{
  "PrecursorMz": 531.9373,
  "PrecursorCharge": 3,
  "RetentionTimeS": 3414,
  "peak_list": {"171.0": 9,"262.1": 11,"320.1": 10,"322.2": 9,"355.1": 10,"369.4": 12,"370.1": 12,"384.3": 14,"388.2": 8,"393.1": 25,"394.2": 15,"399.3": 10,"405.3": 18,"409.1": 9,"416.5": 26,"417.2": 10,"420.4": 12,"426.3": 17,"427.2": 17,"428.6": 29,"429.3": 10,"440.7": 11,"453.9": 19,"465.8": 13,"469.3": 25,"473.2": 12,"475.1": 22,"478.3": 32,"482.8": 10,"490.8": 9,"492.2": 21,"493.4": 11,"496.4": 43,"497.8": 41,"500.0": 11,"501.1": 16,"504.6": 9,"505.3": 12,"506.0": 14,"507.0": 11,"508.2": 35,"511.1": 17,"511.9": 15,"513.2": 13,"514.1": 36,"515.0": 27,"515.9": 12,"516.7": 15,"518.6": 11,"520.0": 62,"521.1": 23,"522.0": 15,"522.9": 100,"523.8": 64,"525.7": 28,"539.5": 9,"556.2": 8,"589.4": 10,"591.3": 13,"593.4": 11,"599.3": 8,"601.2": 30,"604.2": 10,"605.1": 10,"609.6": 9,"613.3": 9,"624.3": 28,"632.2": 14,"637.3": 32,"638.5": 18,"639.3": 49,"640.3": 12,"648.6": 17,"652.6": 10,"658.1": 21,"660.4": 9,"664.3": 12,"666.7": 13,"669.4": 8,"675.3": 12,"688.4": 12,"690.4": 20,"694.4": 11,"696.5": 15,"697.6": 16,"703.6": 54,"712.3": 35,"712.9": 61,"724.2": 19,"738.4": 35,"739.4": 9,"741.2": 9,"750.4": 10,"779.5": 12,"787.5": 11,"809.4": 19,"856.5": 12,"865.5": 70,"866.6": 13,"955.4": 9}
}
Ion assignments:
520.0  y10++
639.3  y5
712.3  y14++
738.4  y6
508.2  y4
478.3  b11++
809.4  y7
648.6  y13++
640.3  y5 iso1
856.5  b10
262.1  y2
593.4  b13++
409.1  y3
739.4  y6 iso1
613.3  b7
955.4  b11
171.0  b2
556.2  b6
Candidate: AVQSGLGTAAVMVM(ox)DK
Match confidence: toss-up
Other candidates: AVQSGLGTAAVM(ox)VMDK (toss-up)
The fragments leave the site open.
Observed mass: 1592.790 Da

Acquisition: Protein cleavage by trypsin. The fragmentation method was CID. Expect fragment mass errors of up to 0.5 m/z.